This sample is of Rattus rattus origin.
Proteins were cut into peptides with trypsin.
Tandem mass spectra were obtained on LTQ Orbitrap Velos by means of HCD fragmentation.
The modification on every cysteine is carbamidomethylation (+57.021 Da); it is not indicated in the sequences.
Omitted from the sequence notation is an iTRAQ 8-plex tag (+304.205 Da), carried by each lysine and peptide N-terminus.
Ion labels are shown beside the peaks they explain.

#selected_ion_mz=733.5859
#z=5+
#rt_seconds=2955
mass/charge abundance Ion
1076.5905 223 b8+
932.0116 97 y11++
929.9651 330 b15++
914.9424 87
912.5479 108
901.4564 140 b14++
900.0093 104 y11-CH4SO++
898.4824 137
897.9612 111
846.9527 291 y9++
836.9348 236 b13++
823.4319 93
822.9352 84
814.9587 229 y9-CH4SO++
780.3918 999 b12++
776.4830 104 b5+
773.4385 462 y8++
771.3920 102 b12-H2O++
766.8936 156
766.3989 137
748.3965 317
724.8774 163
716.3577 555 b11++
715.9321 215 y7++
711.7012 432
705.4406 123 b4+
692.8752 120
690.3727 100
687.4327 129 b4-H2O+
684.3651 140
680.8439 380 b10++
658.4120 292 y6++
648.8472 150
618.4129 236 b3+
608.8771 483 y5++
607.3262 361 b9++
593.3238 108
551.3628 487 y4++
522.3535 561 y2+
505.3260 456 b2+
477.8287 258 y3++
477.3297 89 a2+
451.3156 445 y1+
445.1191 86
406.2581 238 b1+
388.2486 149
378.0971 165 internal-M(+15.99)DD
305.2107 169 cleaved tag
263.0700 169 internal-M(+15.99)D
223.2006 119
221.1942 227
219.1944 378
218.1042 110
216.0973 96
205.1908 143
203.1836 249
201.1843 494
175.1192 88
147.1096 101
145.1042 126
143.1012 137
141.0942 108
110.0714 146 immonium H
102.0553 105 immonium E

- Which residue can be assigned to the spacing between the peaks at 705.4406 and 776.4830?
  The match is alanine (A): gap 71.0424, residue mass 71.0371.

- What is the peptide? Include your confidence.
  TVLSANADHM(+15.99)AQIEGLM(+15.99)DDVDFKAK (prob. 99%)

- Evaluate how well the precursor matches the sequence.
  By calculation the m/z is 733.5883, which means an error of -3.3 ppm.

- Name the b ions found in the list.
  b1, b2, b3, b4, b5, b8, b9, b10, b11, b12, b13, b14 and b15.

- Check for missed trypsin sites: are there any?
  Uncut after K23; total 1.

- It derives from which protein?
  Hypoxia up-regulated protein 1 (Hyou1, Q63617, Rattus norvegicus), residues 318 to 342.